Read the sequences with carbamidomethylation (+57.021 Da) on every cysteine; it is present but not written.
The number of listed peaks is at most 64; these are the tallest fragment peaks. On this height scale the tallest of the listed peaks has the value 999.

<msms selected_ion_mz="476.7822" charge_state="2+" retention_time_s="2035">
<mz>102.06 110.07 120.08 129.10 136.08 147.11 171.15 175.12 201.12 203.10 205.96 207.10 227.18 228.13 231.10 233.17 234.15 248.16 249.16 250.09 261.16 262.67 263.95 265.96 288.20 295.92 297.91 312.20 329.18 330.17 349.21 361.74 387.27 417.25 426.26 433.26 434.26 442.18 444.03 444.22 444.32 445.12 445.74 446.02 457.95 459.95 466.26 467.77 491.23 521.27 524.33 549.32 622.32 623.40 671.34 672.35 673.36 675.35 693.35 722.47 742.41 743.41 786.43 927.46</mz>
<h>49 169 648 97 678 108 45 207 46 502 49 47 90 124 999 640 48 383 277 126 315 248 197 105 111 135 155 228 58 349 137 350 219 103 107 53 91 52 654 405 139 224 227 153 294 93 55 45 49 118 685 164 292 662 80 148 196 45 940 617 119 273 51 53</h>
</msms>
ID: TEVVHVIR
Confidence: 99%
Mods: none
Chemical formula: C42H73N13O12
Monoisotopic mass: 951.5502 Da
Precursor mass error: -0.3 ppm
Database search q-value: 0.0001
Protein: Ankyrin-3 (Ank3, O70511)
Residues: 2158-2165
Observed mass: 951.550 Da
Explained peaks:
102.06  immonium E
110.07  immonium H
175.12  y1
203.10  a2
231.10  b2
262.67  y4 2+
288.20  y2
312.20  y5 2+
330.17  b3
361.74  y6 2+
387.27  y3
417.25  y7-H2O 2+
426.26  y7 2+
467.77  prec-H2O 2+
524.33  y4
623.40  y5
722.47  y6

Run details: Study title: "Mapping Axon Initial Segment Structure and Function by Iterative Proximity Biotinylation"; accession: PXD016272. The origin of the sample is Rattus norvegicus. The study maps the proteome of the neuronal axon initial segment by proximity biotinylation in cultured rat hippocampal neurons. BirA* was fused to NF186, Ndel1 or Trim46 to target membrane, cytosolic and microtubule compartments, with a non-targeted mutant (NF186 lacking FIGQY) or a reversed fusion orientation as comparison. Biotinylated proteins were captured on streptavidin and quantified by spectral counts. Experimental condition: strain: Sprague-Dawley; material: primary hippocampal neurons; extract: streptavidin pull-down of biotinylated proteins. Digestion: trypsin. Fragmented by HCD.